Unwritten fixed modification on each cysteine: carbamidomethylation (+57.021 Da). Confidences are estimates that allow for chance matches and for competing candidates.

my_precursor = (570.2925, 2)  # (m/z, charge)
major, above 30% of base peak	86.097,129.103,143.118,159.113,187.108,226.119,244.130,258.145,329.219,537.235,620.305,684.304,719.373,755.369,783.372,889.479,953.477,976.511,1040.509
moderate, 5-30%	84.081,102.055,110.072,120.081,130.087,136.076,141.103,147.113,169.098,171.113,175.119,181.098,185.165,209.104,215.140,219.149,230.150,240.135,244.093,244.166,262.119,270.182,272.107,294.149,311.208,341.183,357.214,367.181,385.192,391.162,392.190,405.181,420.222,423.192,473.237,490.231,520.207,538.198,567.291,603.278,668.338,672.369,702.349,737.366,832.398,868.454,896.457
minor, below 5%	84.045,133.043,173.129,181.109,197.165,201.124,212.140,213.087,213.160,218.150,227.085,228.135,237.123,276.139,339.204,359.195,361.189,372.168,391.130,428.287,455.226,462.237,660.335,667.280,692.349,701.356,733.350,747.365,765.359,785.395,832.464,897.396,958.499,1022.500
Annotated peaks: imm E-H2O = 84.045; imm K-NH3 = 84.081; imm L/I = 86.097; imm E = 102.055; imm F = 120.081; y1-H2O = 129.103; y1-NH3 = 130.087; internal GI-CO = 143.118; y1 = 147.113; a2 = 159.113; b2-H2O = 169.098; internal GI = 171.113; internal IV-CO = 185.165; b2 = 187.108; internal IV = 213.160; b3-H2O = 226.119; y2-CH4SO = 230.150; internal SGI-H2O = 240.135; internal NE = 244.093; b3 = 244.130; internal SGI = 258.145; internal FN = 262.119; internal GIV = 270.182; y2-H2O = 276.139; y2 = 294.149; a4 = 329.219; b4-H2O = 339.204; b4 = 357.214; y3-CH4SO = 359.195; internal VFN = 361.189; internal NEM[+15.9949] = 391.130; internal FNE = 391.162; y6^2 = 392.190; y3-H2O = 405.181; y3 = 423.192; y4-CH4SO = 473.237; internal VFNE = 490.231; y4-NH3 = 520.207; y4 = 537.235; internal FNEM[+15.9949] = 538.198; y5-CH4SO = 620.305; y5-NH3 = 667.280; y5 = 684.304; y6-CH4SO = 719.373; y6-H2O = 765.359; y6 = 783.372; y7-CH4SO = 832.464; y8-CH4SO = 889.479; y7 = 896.457; y8 = 953.477; y9-CH4SO = 976.511; y9-H2O = 1022.500; y9 = 1040.509
Possible identities:
1) VSGIVFNEM[+15.9949]K (0.99)
Formula: C50H82N12O16S
Calculated monoisotopic mass: 1138.5692 Da
Precursor error: +1.1 ppm
Measured neutral mass: 1138.570 Da
Stretches of unproven order: none

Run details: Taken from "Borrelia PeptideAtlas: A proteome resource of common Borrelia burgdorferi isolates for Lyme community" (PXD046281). organism=Borreliella burgdorferi.